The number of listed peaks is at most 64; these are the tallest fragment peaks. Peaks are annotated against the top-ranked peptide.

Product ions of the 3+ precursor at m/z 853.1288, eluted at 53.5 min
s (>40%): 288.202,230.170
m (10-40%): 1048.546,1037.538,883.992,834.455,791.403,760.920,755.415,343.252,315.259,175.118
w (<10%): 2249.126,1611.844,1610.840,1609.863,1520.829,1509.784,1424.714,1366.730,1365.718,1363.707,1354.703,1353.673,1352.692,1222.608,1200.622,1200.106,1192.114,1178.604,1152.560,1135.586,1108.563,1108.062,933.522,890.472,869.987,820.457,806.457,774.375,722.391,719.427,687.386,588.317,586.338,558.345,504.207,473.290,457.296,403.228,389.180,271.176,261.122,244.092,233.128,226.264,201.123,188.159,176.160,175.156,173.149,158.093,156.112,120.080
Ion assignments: y1+ +R at 175.12; y2+ +I at 288.20; y3+ +D at 403.23; y6+ +PYQ at 791.40; y7+ +V at 890.47; y8+ +F at 1037.54; y9+ +D at 1152.56; y10++ +K[TMT6plex] at 755.42; y16++ at 1108.06; b1+ +[TMT6plex]-I at 343.25; b2+ +N at 457.30; b3+ +E at 586.34; b4+ +T at 687.39; b5+ +F at 834.46; b6+ +V at 933.52; b7+ +D at 1048.55; b9+ +K[TMT6plex]D at 1520.83; b9++ at 760.92; b11++ +FV at 883.99; b15++ at 1135.59; y1-NH3+ at 158.09; y2-NH3+ at 271.18; y6-NH3+ at 774.38; a1+ at 315.26; a3+ at 558.35; a5+ at 806.46; PY-CO internal at 233.13; NE internal at 244.09; PY internal at 261.12; PYQ internal at 389.18; DK[TMT6plex] internal at 473.29; PYQD internal at 504.21; DK[TMT6plex]D internal at 588.32; FVDK[TMT6plex] internal at 719.43; imm(F) at 120.08; tag ion at 230.17; y16++ 13C at 1108.56
Possible peptides: {"[TMT6plex]-INETFVDK[TMT6plex]DFVPYQDIR": "near certain"}
Elemental formula: C112[13C]8H183N25[15N]2O34 | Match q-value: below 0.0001 | Protein match: Peptidyl-prolyl cis-trans isomerase-like 4 (PPIL4, Q8WUA2) | Taxon: Homo sapiens | Measured neutral mass: 2556.365 Da

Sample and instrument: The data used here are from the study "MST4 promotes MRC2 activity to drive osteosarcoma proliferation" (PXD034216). The sample originates from Homo sapiens. The study examines how the kinase MST4 drives osteosarcoma cell proliferation. SaOS-2 osteosarcoma cells overexpressing MST4 were compared with empty-vector control cells (three dish replicates each) by TMT-labelled quantitative proteomics, with follow-up PRM validation and siRNA knockdown of candidate proteins. Sample conditions: strain: SaOS-2; material: osteosarcoma cells; tmt mix: MST4 overexpression and empty vector control, three replicates each. The protease here was trypsin. Acquisition details: instrument Orbitrap Fusion, fragmentation HCD.